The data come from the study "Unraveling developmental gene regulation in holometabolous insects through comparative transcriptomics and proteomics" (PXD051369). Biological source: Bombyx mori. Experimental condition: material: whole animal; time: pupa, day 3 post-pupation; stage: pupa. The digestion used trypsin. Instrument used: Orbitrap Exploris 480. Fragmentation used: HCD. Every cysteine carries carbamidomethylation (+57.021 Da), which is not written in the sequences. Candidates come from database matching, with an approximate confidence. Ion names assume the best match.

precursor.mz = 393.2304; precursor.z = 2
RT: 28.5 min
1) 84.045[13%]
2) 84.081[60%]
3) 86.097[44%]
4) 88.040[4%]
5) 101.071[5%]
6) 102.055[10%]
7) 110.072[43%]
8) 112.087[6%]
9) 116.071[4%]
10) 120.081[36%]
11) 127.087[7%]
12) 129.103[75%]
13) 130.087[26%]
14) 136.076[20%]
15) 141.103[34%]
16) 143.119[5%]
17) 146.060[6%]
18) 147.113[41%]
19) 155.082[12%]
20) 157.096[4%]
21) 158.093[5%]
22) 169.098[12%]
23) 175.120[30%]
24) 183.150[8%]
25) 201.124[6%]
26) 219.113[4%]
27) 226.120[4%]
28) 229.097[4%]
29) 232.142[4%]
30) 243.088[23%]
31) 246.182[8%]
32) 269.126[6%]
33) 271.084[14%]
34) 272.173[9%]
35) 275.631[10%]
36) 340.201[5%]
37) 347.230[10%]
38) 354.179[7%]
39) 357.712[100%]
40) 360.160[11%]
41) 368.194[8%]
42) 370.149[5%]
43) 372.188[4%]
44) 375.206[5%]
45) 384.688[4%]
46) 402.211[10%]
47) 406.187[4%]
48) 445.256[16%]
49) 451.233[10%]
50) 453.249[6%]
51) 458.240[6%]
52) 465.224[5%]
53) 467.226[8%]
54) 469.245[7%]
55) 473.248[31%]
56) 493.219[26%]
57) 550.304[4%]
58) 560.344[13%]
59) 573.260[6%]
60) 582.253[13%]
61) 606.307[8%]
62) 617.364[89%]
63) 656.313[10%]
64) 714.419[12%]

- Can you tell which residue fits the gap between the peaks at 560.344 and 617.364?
  Gap 57.020: glycine (G), residue mass 57.021.

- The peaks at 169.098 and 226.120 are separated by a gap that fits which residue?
  Difference 57.022, in line with glycine (G) (residue mass 57.021).

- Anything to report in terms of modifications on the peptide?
  Modifications to report: none.

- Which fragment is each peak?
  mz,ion
84.081,immonium K-NH3
129.103,y1-H2O
130.087,y1-NH3
141.103,a2
147.113,y1
169.098,b2
226.120,b3
246.182,y2
269.126,internal-PGGG
347.230,y3
357.712,y8++
368.194,internal-PGGGV
469.245,internal-PGGGVT
560.344,y6
617.364,y7
714.419,y8

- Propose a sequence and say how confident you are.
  {"APGGGVTVK": "confident"}